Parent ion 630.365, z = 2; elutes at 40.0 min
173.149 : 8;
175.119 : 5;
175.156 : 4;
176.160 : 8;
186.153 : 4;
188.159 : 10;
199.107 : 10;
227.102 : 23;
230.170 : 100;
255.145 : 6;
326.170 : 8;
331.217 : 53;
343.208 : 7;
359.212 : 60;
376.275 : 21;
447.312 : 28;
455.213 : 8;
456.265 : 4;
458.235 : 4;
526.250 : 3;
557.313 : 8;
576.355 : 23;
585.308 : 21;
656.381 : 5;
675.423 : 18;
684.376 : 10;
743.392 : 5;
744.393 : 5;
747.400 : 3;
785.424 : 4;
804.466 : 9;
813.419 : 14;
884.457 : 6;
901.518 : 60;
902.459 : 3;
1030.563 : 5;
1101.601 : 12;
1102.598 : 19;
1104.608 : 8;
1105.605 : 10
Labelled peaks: int PE-CO at 199.107 | int PE at 227.102 | intact tag at 230.170 | int PEV at 326.170 | a1 at 331.217 | b1 at 359.212 | y1 at 376.275 | y2 at 447.312 | int PEVE at 455.213 | b2 at 456.265 | int PEVEA at 526.250 | a3 at 557.313 | y3 at 576.355 | b3 at 585.308 | a4 at 656.381 | y4 at 675.423 | b4 at 684.376 | a5 at 785.424 | y5 at 804.466 | b5 at 813.419 | b6 at 884.457 | y6 at 901.518
Suggested sequence: (tmt)-EPEVEAK(tmt)
How sure: confident
Lower-ranked matches: none
Molecular formula: C50[13C]8H96N10[15N]2O18
Monoisotopic mass: 1258.7175 Da
Explained intensity: 79%
Backbone bonds with an ion: 6 of 6
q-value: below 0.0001
Protein: Probable elongation factor 1-delta (eEF1delta, Q9VL18)
Taxon: Drosophila melanogaster
Residues the ladder does not order: none

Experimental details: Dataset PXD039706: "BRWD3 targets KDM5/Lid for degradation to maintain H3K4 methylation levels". The sample was taken from Drosophila melanogaster. Cleaved with trypsin. Spectra were recorded on Orbitrap Fusion using HCD fragmentation.